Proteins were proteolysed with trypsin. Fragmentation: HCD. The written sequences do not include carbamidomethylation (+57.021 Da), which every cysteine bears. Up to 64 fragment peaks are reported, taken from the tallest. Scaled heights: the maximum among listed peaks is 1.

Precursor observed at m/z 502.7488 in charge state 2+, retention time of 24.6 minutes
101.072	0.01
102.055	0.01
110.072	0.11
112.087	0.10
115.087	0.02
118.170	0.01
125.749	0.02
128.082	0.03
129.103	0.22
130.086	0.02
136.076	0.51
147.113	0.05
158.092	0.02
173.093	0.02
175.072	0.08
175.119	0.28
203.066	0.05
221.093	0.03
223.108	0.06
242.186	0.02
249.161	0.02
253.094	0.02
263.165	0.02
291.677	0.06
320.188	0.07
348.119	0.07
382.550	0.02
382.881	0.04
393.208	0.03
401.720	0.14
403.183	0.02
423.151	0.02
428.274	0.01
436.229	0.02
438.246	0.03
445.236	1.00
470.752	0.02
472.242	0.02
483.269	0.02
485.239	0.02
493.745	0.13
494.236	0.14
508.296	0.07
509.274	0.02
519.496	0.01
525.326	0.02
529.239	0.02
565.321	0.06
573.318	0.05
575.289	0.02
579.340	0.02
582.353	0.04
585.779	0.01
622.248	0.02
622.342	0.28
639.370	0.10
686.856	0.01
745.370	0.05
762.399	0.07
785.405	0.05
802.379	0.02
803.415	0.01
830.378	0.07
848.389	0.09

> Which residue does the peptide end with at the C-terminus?
Arginine (R).

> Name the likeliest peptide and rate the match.
DSYGGPPRR
ID confidence: very high

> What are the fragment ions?
imm. R-NH3 112.087
imm. Y 136.076
y1-NH3 158.092
a2 175.072
y1 175.119
b2 203.066
internal-YG 221.093
y4(2+) 263.165
y5(2+) 291.677
y6(2+) 320.188
b3-H2O 348.119
y7-NH3(2+) 393.208
y7(2+) 401.720
b4 423.151
y3 428.274
y8-H2O(2+) 436.229
y8(2+) 445.236
p-H2O(2+) 493.745
p-NH3(2+) 494.236
y4-NH3 508.296
y4 525.326
y5-NH3 565.321
y5 582.353
y6-NH3 622.342
y6 639.370
y7-NH3 785.405
a8 802.379
b8 830.378

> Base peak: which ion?
Peak at m/z 445.236, assigned y8(2+): the last 8 residues (SYGGPPRR), charge 2+.

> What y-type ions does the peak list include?
y1, y3, y4, y5, y6, y7 and y8.

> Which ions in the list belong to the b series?
b2, b4 and b8.

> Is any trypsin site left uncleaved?
n = 1; after R8.